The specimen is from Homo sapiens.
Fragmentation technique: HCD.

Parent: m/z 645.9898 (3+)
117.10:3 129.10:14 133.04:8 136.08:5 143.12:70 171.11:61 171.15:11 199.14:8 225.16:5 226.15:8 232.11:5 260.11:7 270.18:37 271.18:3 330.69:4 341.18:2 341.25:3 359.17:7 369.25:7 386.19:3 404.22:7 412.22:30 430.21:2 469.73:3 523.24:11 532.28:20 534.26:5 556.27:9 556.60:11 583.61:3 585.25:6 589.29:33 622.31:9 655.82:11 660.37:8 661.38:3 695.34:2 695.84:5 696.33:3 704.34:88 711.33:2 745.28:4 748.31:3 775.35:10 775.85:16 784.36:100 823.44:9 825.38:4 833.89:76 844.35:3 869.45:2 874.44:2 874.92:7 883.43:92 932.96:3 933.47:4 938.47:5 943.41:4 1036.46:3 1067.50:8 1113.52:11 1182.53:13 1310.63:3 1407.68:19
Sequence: AVVVC(+57.02)PKDEDYKQRTQ
ID confidence: almost certain
Monoisotopic mass: 1934.9520 Da
Matched intensity: 92%
Bond coverage: 13 of 15
Protein match: Heterogeneous nuclear ribonucleoprotein U (HNRNPU, Q00839)
Residues: 603-618
Species: Homo sapiens
Marked peaks: {"y3": 404.22, "y4": 532.28, "y5": 660.37, "y5++": 330.69, "y6": 823.44, "y6++": 412.22, "y7": 938.47, "y7++": 469.73, "y8": 1067.50, "y8++": 534.26, "y9": 1182.53, "y10": 1310.63, "y10++": 655.82, "y11": 1407.68, "y11++": 704.34, "y12++": 784.36, "y13++": 833.89, "y13+++": 556.27, "y14++": 883.43, "y14+++": 589.29, "y15++": 932.96, "y15+++": 622.31, "b2": 171.11, "b3": 270.18, "b4": 369.25, "b8": 869.45, "b10": 1113.52, "y11-H2O++": 695.34, "y12-H2O++": 775.35, "y12-NH3++": 775.85, "y13-NH3++": 825.38, "y14-NH3++": 874.92, "a2": 143.12, "int VV-CO": 171.15, "int VV": 199.14, "int PK": 226.15, "int VC(+57.02)-CO": 232.11, "int VC(+57.02)": 260.11, "int VVC(+57.02)": 359.17, "int C(+57.02)PK": 386.19, "int PKDED": 585.25, "int PKDEDY": 748.31, "Imm-C(cam)": 133.04, "Imm-Y": 136.08, "y13+++ M+1": 556.60, "y15++ M+1": 933.47}